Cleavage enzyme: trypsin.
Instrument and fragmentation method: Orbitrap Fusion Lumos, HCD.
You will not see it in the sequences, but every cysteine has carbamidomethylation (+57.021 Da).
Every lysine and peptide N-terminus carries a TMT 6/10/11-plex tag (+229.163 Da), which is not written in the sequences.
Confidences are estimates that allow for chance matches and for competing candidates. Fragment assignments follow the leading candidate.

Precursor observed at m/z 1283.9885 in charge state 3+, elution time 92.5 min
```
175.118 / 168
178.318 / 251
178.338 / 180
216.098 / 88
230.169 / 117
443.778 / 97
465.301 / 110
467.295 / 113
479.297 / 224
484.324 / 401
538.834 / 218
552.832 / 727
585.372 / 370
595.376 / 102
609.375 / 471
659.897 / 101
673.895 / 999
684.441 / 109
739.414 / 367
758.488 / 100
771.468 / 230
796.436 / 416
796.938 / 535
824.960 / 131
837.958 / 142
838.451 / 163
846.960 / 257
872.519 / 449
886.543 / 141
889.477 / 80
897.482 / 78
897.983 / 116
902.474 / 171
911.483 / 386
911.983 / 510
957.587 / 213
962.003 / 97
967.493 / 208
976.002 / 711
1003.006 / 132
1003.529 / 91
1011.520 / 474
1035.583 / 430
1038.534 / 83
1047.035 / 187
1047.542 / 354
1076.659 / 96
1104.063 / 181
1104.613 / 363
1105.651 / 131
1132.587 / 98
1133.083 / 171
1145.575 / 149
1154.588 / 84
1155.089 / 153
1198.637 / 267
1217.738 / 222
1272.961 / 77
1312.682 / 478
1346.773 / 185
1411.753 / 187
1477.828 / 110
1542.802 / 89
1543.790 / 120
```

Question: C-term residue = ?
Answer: Arginine, R.

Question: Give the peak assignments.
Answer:
- 175.118: y1
- 484.324: y4
- 585.372: y5
- 684.441: y6
- 771.468: y7
- 872.519: y8
- 1035.583: y9
- 1198.637: y10
- 1312.682: y11
- 1411.753: y12
- 1542.802: y13
- 758.488: b3
- 886.543: b4
- 443.778: b4^2+
- 957.587: b5
- 479.297: b5^2+
- 552.832: b6^2+
- 1217.738: b7
- 609.375: b7^2+
- 1346.773: b8
- 673.895: b8^2+
- 1477.828: b9
- 739.414: b9^2+
- 796.436: b10^2+
- 846.960: b11^2+
- 911.483: b12^2+
- 976.002: b13^2+
- 1011.520: b14^2+
- 1047.035: b15^2+
- 1104.063: b16^2+
- 1154.588: b17^2+
- 467.295: y4-NH3
- 837.958: b11-H2O^2+
- 838.451: b11-NH3^2+
- 902.474: b12-H2O^2+
- 967.493: b13-NH3^2+
- 1003.006: b14-NH3^2+
- 1038.534: b15-NH3^2+
- 1145.575: b17-H2O^2+
- 216.098: int. NT
- 230.169: tag ion
- 796.938: b10^2+ iso1
- 911.983: b12^2+ iso1
- 1047.542: b15^2+ iso1
- 1155.089: b17^2+ iso1

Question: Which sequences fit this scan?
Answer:
#1 GKNQAFIEMNTEEAANTMVNYYTSVTPVLR (99%)

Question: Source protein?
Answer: Polypyrimidine tract-binding protein 1 (PTBP1, P26599), residues 93 to 122.

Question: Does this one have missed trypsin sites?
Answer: Cleavage did not occur after K2; the total is 1.